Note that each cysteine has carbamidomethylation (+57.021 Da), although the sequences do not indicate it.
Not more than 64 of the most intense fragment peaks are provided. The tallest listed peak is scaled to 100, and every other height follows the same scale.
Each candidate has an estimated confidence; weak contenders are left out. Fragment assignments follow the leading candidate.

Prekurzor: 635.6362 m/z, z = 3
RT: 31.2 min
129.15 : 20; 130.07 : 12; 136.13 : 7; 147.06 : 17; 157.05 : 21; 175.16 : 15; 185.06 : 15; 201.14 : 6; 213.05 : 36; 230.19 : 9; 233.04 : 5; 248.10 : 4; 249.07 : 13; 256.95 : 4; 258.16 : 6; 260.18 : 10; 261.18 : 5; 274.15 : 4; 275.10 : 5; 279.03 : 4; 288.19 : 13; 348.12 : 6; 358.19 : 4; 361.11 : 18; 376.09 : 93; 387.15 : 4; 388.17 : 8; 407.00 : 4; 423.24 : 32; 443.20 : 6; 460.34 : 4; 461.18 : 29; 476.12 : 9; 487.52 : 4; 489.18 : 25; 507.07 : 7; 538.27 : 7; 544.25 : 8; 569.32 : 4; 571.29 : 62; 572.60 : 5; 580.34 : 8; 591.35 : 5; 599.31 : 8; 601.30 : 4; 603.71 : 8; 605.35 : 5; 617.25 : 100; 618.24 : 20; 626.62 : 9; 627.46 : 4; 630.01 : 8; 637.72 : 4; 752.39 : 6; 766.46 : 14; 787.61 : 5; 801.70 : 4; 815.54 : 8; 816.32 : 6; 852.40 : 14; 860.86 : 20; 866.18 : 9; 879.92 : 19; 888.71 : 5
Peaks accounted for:
y_1 +K 147.06
y_2 +Q 275.10
y_9++ 580.34
y_14++ 860.86
b_2 +AI 185.06
b_13++ 766.46
b_14+++ +V 544.25
b_15++ +Q 879.92
y_1-H2O 129.15
y_2-NH3 258.16
y_9-H2O++ 571.29
a_2 157.05
Likeliest peptide: AISEDDDRRSQEEVQK
Confidence: fairly confident, 90%
Calculated monoisotopic mass: 1903.8872 Da | Mass error: -0.2 ppm | Matched intensity: 25% | Bond coverage: 5 of 15 | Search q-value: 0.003 | Precursor neutral mass: 1903.887 Da | Order taken from the database: A1-I2, S3-D7, R8-E13

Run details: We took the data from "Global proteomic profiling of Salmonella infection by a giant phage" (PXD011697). Sample origin: Salmonella phage SPN3US. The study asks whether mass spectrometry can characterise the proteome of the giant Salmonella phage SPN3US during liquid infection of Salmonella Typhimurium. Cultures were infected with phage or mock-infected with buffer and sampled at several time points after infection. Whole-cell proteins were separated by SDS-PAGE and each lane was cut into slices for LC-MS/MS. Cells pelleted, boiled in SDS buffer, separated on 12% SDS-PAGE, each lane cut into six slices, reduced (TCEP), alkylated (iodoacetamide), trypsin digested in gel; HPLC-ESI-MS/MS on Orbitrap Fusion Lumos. Conditions of this sample: material: cells; medium: M9CA medium with glucose. The sample was digested using trypsin. Run on Orbitrap Fusion Lumos. Expect fragment mass errors of up to 0.5 m/z.